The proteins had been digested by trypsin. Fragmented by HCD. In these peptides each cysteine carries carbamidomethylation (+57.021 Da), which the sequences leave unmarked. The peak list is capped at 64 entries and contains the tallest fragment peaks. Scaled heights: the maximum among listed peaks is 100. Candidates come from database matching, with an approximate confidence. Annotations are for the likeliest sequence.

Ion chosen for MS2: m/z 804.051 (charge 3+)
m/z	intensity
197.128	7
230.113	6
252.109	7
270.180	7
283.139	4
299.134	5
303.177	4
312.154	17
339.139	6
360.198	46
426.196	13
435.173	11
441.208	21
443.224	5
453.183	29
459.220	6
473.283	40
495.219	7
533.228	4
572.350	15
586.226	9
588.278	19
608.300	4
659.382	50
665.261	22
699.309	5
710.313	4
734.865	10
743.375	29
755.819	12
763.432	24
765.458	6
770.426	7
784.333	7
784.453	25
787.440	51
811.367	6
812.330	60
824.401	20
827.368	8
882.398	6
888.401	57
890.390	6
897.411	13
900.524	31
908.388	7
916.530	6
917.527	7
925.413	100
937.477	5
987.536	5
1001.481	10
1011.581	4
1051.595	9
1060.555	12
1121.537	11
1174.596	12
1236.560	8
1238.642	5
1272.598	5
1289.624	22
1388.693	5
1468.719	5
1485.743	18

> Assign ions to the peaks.
* 303.177 = y2 +QR
* 360.198 = y3 +G
* 473.283 = y4 +L
* 572.350 = y5 +V
* 659.382 = y6 +S
* 787.440 = y7 +Q
* 900.524 = y8 +L
* 1060.555 = y9 +C
* 1174.596 = y10 +N
* 1289.624 = y11 +D
* 1388.693 = y12 +V
* 1485.743 = y13 +P
* 743.375 = y13(2+)
* 252.109 = b2 +[Carbamyl]-AH
* 339.139 = b3 +S
* 453.183 = b4 +N
* 665.261 = b6 +PD
* 812.330 = b7 +F
* 925.413 = b8 +L
* 1121.537 = b10 +PV
* 1236.560 = b11 +D
* 755.819 = b13(2+) +NC
* 1272.598 = y11-NH3
* 1468.719 = y13-NH3
* 734.865 = y13-NH3(2+)
* 435.173 = b4-H2O
* 908.388 = b8-NH3
* 784.333 = a7
* 197.128 = int(PV)
* 270.180 = int(VLG)
* 299.134 = int(SNP)
* 312.154 = int(PVD)
* 426.196 = int(PVDN)
* 586.226 = int(PVDNC)
* 699.309 = int(PVDNCL)

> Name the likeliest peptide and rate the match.
[Carbamyl]-AHSNPDFLPVDNCLQSVLGQR (99%)

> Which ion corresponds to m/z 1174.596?
Peak m/z 1174.596 -> y10: the last 10 residues (NCLQSVLGQR), charge 1+.

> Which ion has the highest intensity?
The ion b8 accounts for m/z 925.413: the first 8 residues (AHSNPDFL), charge 1+.

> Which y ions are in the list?
y2, y3, y4, y5, y6, y7, y8, y9, y10, y11, y12 and y13.

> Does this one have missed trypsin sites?
None were missed.